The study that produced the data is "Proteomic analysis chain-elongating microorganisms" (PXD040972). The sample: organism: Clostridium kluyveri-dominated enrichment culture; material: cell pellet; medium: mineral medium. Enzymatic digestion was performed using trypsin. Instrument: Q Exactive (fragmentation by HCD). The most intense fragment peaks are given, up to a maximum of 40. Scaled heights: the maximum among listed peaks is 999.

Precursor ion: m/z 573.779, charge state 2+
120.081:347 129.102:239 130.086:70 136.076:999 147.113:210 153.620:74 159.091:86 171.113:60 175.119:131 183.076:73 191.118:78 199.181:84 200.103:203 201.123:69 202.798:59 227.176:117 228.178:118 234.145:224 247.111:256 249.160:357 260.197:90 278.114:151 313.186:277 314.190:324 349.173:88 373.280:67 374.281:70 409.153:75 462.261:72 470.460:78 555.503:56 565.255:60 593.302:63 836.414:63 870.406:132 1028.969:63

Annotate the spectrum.
| m/z | ion |
|---|---|
| 129.102 | y1-H2O |
| 130.086 | y1-NH3 |
| 136.076 | immonium Y |
| 147.113 | y1 |
| 234.145 | y2 |
| 249.160 | a2 |
| 278.114 | int(YN) |
| 349.173 | y3 |
| 409.153 | int(YNM) |
| 462.261 | y4 |
| 565.255 | parent-NH3++ |
| 593.302 | y5 |
| 870.406 | y7 |

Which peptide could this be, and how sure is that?
LYYNMLDSK, very high

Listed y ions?
y1, y2, y3, y4, y5 and y7.

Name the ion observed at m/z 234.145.
m/z: 234.145 | Ion: y2 | Description: the last 2 residues (SK), charge 1+

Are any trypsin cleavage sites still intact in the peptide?
None were missed.

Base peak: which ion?
m/z 136.076 is assigned as immonium Y, that is, the immonium ion of tyrosine.